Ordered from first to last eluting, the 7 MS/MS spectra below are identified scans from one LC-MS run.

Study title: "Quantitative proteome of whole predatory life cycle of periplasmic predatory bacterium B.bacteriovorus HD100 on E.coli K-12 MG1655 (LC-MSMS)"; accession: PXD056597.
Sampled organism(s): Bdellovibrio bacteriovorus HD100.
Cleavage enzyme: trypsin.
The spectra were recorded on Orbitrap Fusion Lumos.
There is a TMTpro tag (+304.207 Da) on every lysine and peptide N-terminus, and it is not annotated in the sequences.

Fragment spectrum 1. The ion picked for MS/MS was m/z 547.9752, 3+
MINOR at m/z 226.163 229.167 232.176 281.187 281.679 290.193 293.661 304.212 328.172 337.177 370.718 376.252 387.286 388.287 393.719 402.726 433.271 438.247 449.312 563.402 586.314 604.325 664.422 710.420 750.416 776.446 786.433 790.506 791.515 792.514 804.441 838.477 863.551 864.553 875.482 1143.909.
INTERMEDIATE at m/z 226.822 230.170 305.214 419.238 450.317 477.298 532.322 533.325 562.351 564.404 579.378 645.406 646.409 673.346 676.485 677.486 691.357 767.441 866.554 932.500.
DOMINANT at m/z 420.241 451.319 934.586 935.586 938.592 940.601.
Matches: {"DPSSLAGMQK": "very high"}
Precursor error: -0.9 ppm; Matched intensity: 34%; Cleavages seen: 8 of 9; From protein: Uncharacterized protein (Bd0150, Q6MRD7); Species: Bdellovibrio bacteriovorus; Stretches of unproven order: P2-S3
Peak annotations:
mz,ion
226.163,y(1)^2
281.679,y(2)-NH3^2
290.193,y(2)^2
305.214,intact tag
420.241,b(1)
451.319,y(1)
562.351,y(2)-NH3
579.378,y(2)
586.314,b(3)-H2O
604.325,b(3)
673.346,b(4)-H2O
691.357,b(4)
710.420,y(3)
750.416,y(4)-NH3
767.441,y(4)
776.446,a(5)
786.433,b(5)-H2O
804.441,b(5)
838.477,y(5)
875.482,b(6)
932.500,b(7)

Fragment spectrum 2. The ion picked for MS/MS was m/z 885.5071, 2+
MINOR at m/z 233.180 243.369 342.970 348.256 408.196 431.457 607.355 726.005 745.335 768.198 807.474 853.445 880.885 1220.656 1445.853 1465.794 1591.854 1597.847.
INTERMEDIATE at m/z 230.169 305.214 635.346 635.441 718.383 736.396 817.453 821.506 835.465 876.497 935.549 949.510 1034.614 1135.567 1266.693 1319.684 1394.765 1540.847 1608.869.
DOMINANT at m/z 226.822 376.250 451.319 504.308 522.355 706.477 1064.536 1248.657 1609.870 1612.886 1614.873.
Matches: {"AQMTVNDALAK": "very high"}
Precursor error: -0.3 ppm; Matched intensity: 62%; Cleavages seen: 10 of 10; From protein: YicC family protein (Bd1567, Q6MMQ8); Species: Bdellovibrio bacteriovorus; Stretches of unproven order: none
Peak annotations:
mz,ion
305.214,intact tag
348.256,a(1)
376.250,b(1)
451.319,y(1)
504.308,b(2)
522.355,y(2)
607.355,a(3)
635.346,b(3)
635.441,y(3)
706.477,y(4)
718.383,b(4)-H2O
736.396,b(4)
807.474,a(5)
817.453,b(5)-H2O
821.506,y(5)
835.465,b(5)
876.497,parent-H2O^2
935.549,y(6)
949.510,b(6)
1034.614,y(7)
1064.536,b(7)
1135.567,b(8)
1220.656,a(9)
1248.657,b(9)
1266.693,y(9)
1319.684,b(10)
1394.765,y(10)

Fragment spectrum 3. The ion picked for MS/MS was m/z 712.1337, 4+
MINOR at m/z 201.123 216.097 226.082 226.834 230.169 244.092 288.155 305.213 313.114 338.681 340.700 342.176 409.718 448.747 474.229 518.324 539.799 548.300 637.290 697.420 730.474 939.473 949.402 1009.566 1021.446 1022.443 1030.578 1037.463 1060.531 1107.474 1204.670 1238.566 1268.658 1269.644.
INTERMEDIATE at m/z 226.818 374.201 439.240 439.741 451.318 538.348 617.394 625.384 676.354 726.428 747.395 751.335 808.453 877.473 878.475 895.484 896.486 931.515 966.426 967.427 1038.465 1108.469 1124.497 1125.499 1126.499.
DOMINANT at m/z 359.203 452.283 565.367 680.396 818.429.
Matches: {"QADGAALVSSGNNM[+15.9949]VLVTATSSK": "high"}
Precursor error: -3.2 ppm; Matched intensity: 15%; Cleavages seen: 9 of 22; From protein: Polyribonucleotide nucleotidyltransferase (pnp, Q6MMS2); Species: Bdellovibrio bacteriovorus; Stretches of unproven order: Q1-G4, S9-A19
Peak annotations:
mz,ion
305.213,intact tag
451.318,y(1)
538.348,y(2)
625.384,y(3)
676.354,b(4)
726.428,y(4)
747.395,b(5)
818.429,b(6)
931.515,b(7)
1030.578,b(8)
Probably co-isolated: FIDQSISANTNYDPSR, 3+, precursor 711.36. Ions: y(3) 359.203, y(4) 474.229, b(2) 565.367, y(5) 637.290, b(3) 680.396, y(6) 751.335, b(4) 808.453, b(5) 895.484, y(8) 966.426, y(9) 1037.463, y(10) 1124.497

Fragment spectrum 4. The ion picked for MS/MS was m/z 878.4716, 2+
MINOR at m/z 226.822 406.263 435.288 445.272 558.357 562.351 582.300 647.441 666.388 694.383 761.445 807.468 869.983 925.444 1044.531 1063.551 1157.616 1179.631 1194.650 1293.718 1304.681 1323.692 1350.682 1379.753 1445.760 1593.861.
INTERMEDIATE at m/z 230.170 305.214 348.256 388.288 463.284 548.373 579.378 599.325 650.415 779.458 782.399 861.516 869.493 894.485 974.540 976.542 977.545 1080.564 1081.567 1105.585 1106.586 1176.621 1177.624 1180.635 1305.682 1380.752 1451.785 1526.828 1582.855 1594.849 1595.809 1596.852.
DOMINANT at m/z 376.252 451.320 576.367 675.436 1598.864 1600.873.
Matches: {"TFNDVYIPNVNR": "high"}
Precursor error: +0.6 ppm; Matched intensity: 7%; Cleavages seen: 4 of 11; From protein: Efflux transporter (nolG, Q6MIU0); Species: Bdellovibrio bacteriovorus; Stretches of unproven order: F2-D4, V5-Y6, P8-R12
Peak annotations:
mz,ion
305.214,intact tag
406.263,b(1)
582.300,y(5)-NH3
599.325,y(5)
782.399,b(4)
974.540,y(8)
1044.531,b(6)
1157.616,b(7)
1350.682,y(11)
Probably co-isolated: ASLVWDEAQK, 2+, precursor 878.00. Ions: y(1) 451.320, b(2) 463.284, b(3) 576.367, y(2) 579.378, y(3) 650.415, b(4) 675.436, y(4) 779.458, b(5) 861.516, y(5) 894.485, b(6) 976.542, y(6) 1080.564, b(7) 1105.585, b(8) 1176.621, y(7) 1179.631, b(9) 1304.681, y(9) 1379.753

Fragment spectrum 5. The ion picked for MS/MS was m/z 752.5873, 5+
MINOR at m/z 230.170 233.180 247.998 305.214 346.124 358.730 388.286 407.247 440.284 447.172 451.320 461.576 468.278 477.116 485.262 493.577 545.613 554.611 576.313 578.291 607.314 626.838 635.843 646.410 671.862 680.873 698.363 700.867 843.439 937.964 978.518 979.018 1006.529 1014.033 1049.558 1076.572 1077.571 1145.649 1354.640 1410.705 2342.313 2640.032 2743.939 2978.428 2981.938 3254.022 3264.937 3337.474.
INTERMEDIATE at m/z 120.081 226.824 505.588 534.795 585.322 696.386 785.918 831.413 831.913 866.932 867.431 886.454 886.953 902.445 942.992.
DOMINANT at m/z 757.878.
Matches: {"RHDGQAVTTEDFAAAISNPNNKDFTQFR": "high"}
Precursor error: -1.5 ppm; Matched intensity: 72%; Cleavages seen: 12 of 27; From protein: Aminopeptidase N (pepN, Q6MK88); Species: Bdellovibrio bacteriovorus; Stretches of unproven order: R1-A6, E10-D11, S17-N18, P19-D23, F24-R28
Peak annotations:
mz,ion
120.081,Imm-F
305.214,intact tag
346.124,internal-TED
447.172,internal-TTED
485.262,b(6)^2
505.588,b(11)^3
534.795,b(7)^2
554.611,b(12)^3
576.313,b(8)-H2O^2
578.291,b(13)^3
585.322,b(8)^2
626.838,b(9)-H2O^2
635.843,b(9)^2
671.862,y(8)-NH3^2
698.363,y(5)
757.878,b(11)^2
785.918,y(10)^2
831.413,b(12)^2
831.913,b(12)^2 13C
866.932,b(13)^2
867.431,b(13)^2 13C
886.454,y(12)^2
886.953,y(12)^2 13C
902.445,b(14)^2
937.964,b(15)^2
942.992,y(13)^2
978.518,y(14)^2
979.018,y(14)^2 13C
1014.033,y(15)^2
1049.558,y(16)^2

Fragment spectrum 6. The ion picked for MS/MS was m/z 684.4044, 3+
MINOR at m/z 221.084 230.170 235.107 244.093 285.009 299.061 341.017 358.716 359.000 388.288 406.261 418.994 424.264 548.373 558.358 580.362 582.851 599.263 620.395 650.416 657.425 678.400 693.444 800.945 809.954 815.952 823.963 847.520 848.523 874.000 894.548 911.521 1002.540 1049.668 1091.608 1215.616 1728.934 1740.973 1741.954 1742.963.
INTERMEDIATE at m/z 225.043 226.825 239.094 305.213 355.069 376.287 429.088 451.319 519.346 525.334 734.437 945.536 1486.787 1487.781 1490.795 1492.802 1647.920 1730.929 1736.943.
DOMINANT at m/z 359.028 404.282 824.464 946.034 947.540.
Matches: {"VPGVTEDISRLEK": "very high"}
Precursor error: -0.3 ppm; Matched intensity: 36%; Cleavages seen: 8 of 12; From protein: 4-hydroxyphenylpyruvate dioxygenase (Bd3543, Q6MHJ8); Species: Bdellovibrio bacteriovorus; Stretches of unproven order: P2-G3, T5-E6, I8-R10
Peak annotations:
mz,ion
305.213,intact tag
376.287,a(1)
404.282,b(1)
451.319,y(1)
525.334,y(6)^2
558.358,b(3)
580.362,y(2)
582.851,y(7)^2
599.263,internal-PGVTED
657.425,b(4)
678.400,parent-H2O^3
693.444,y(3)
800.945,b(12)^2
815.952,y(12)-NH3^2
824.464,y(12)^2
1002.540,b(7)
1049.668,y(6)
1647.920,y(12)

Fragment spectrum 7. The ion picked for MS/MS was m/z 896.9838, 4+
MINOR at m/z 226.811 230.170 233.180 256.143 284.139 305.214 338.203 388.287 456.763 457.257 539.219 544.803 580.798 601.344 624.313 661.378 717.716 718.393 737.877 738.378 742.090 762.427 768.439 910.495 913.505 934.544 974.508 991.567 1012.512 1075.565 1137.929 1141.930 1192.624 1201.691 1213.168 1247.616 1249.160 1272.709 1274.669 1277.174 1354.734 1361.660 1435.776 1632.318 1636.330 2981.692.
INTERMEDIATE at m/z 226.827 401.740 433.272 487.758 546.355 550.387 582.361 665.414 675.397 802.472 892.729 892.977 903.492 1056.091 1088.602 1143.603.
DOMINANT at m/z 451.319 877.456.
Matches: {"QLESDPWSNIENKYAIGTQHDVK": "very high"}
Precursor error: -0.9 ppm; Matched intensity: 74%; Cleavages seen: 20 of 22; From protein: Small ribosomal subunit protein bS1 (rpsA, Q6MP05); Species: Bdellovibrio bacteriovorus; Stretches of unproven order: G17-Q19
Peak annotations:
mz,ion
256.143,internal-PW-CO
284.139,internal-PW
305.214,intact tag
401.740,y(4)^2
433.272,b(1)
451.319,y(1)
456.763,y(5)-H2O^2
457.257,y(5)-NH3^2
544.803,y(7)^2
546.355,b(2)
550.387,y(2)
601.344,y(8)^2
661.378,y(12)^3
665.414,y(3)
675.397,b(3)
718.393,y(10)^2
742.090,y(14)^3
762.427,b(4)
802.472,y(4)
877.456,b(5)
892.729,parent-NH3^4
892.977,parent-NH3^4 13C
903.492,y(18)^3
913.505,y(5)-NH3
934.544,y(11)^2
974.508,b(6)
991.567,y(12)^2
1012.512,b(21)^3
1056.091,y(13)^2
1075.565,b(13)^2
1088.602,y(7)
1192.624,b(15)^2
1201.691,y(8)
1213.168,y(16)^2
1247.616,b(8)
1249.160,b(16)^2
1272.709,y(9)
1354.734,y(18)^2
1361.660,b(9)
1435.776,y(10)